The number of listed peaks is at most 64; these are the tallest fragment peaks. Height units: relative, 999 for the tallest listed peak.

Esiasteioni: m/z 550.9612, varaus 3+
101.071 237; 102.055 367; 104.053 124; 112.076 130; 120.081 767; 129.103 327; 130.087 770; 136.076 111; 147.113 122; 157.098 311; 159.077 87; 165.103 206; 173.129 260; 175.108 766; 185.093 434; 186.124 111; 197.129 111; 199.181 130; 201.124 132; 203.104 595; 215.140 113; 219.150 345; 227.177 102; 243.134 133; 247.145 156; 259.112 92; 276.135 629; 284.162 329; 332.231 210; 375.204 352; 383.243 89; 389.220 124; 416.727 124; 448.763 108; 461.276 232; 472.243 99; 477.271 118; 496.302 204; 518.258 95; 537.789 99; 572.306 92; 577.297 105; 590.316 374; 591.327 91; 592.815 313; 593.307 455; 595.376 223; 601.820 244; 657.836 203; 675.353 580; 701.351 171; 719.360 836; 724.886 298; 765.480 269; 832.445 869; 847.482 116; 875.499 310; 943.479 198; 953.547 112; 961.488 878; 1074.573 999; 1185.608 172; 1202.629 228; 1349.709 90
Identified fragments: 101.071: imm. Q | 102.055: imm. E | 120.081: imm. F | 129.103: y1-18 | 130.087: y1-17 | 147.113: y1 | 173.129: int TV-28 | 175.108: a2 | 185.093: b2-18 | 186.124: int GK | 201.124: int TV | 203.104: b2 | 215.140: int LE-28 | 219.150: int VF-28 | 243.134: int LE | 247.145: int VF | 276.135: int FQ | 284.162: b3-18 | 332.231: y3 | 375.204: int VFQ | 389.220: int FQL | 416.727: y7^2 | 461.276: y4 | 472.243: y8-18^2 | 537.789: y9^2 | 572.306: y5-18 | 577.297: b5 | 590.316: y5 | 592.815: y10-18^2 | 593.307: y10-17^2 | 601.820: y10^2 | 675.353: y11^2 | 701.351: y6-18 | 719.360: y6 | 724.886: y12^2 | 832.445: y7 | 943.479: y8-18 | 961.488: y8 | 1074.573: y9 | 1185.608: y10-17 | 1202.629: y10 | 1349.709: y11
Sequences that fit:
#1 TTVFQLEIEEEGKK: 0.99
Modified residues: none
Molecular formula: C73H119N17O26
Error: +6.4 ppm
Share of listed intensity explained: 82%
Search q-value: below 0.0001
Protein: Large ribosomal subunit protein bL25 (rplY, Q72BR0)
Species: Nitratidesulfovibrio vulgaris
Residues whose order the peaks leave open: G12-K13

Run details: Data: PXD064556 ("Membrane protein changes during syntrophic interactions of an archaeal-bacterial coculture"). The study covers Nitratidesulfovibrio vulgaris str. Hildenborough and Methanococcus maripaludis S2. Experimental condition: material: whole cells; medium: CCMA medium, anaerobic, 37 °C; time: stationary phase. Proteins were digested with trypsin. Fragmentation: HCD; instrument: Orbitrap Exploris 480.